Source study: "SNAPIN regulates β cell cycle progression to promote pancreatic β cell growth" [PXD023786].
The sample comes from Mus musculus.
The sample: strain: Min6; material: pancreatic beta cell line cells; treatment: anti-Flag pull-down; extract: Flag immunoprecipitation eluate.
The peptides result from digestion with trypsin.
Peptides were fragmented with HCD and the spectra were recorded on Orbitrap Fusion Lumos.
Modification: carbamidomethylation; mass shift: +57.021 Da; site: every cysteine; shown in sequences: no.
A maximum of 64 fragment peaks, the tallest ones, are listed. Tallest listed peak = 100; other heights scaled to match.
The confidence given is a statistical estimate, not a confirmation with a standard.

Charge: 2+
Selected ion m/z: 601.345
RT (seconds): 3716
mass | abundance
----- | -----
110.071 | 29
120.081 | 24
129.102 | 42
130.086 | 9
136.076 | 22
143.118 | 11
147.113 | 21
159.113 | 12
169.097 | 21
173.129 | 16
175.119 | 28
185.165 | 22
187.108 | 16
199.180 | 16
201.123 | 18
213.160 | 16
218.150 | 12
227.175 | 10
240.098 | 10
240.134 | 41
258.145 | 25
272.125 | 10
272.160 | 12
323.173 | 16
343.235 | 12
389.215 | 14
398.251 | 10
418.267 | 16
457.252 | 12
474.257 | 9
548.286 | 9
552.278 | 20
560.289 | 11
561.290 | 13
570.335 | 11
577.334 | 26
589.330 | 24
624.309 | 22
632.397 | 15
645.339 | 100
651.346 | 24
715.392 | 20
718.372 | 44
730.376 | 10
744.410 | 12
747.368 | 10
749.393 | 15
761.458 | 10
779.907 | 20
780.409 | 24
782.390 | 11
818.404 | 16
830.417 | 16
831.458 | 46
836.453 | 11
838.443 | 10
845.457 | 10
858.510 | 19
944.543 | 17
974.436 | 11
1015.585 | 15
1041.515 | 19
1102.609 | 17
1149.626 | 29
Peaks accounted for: y(1)+ at 147.113; y(3)+ at 389.215; y(5)+ at 589.330; y(6)+ at 718.372; y(7)+ at 831.458; y(8)+ at 944.543; y(9)+ at 1015.585; y(10)+ at 1102.609; b(2)+ at 187.108; b(3)+ at 258.145; y(1)-H2O+ at 129.102; y(1)-NH3+ at 130.086; b(2)-H2O+ at 169.097; b(3)-H2O+ at 240.134; a(2)+ at 159.113; internal-SAL at 272.160
Candidate sequences:
1. VSALIESLNQK - 0.99
Modified residues: none; Molecular formula: C52H92N14O18; Theoretical neutral mass: 1200.6714 Da; Share of listed intensity explained: 31%; Bonds covered: 8 of 10; Protein match: DnaJ homolog subfamily B member 12 (Dnajb12, Q9QYI4); Position in protein: 43-53; Taxon: Mus musculus; Residues the ladder does not order: S7-L8, N9-Q10